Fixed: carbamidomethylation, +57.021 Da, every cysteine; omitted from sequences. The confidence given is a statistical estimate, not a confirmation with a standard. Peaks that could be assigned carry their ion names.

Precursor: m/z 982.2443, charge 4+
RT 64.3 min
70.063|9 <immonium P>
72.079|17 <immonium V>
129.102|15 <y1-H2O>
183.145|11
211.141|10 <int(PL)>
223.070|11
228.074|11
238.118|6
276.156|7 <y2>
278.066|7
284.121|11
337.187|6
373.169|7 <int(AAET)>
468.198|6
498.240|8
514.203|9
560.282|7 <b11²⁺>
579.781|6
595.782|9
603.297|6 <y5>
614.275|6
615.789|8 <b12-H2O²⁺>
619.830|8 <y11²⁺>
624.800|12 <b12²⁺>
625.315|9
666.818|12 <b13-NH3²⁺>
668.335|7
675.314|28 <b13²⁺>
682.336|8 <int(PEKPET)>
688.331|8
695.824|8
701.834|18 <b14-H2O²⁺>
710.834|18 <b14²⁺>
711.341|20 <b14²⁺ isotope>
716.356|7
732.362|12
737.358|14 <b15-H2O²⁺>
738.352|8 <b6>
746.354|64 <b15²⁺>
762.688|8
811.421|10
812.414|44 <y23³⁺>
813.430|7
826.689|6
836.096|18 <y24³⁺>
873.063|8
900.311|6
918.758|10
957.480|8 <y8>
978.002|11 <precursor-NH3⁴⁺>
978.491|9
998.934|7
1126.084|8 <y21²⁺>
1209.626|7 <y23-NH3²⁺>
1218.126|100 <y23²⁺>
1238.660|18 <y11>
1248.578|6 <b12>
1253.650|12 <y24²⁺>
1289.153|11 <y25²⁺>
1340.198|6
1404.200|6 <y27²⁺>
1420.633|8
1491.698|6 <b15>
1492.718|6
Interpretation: [Acetyl]-TEEAHKPAAAAETAAPSAEEVTVVADVPLAPEKPETEK, good
Mods: acetylation on the N-terminus
Molecular formula: C170H273N43O63
Theoretical neutral mass: 3924.9480 Da
Mass error: +0.0 ppm
Backbone bonds with an ion: 11 of 37
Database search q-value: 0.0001
Protein: Patellin-3 (L484_008304, W9RNQ0)
Position in protein: 2-39
Precursor neutral mass: 3924.948 Da

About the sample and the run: The sample material stems from Morus alba. Sample conditions: material: suspension culture cells; extract: total protein, phenol extraction, tryptic digest. Digestion protease: trypsin. The measurements used 6550 iFunnel Q-TOF LC/MS as the mass spectrometer and CID for fragmentation.